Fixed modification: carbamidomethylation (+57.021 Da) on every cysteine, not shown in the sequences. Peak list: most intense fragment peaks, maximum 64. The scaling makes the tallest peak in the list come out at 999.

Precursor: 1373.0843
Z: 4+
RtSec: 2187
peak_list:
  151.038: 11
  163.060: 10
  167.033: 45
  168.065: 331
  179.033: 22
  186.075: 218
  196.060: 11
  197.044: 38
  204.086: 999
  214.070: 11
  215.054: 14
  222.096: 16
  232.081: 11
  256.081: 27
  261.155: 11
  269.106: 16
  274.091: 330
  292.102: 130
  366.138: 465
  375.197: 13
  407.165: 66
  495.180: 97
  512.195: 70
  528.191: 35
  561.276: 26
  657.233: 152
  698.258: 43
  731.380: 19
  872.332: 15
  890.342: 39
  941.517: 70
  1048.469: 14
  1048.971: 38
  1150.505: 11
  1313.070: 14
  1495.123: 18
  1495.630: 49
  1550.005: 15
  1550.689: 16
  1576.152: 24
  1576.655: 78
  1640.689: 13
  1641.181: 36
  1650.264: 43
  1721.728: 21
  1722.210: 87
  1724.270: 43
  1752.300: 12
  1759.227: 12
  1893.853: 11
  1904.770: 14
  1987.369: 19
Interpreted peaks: no assignments
Possible sequences: no reliable match
Measured neutral mass: 5488.308 Da

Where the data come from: Proteolysis: trypsin. MS2 fragmentation method: HCD.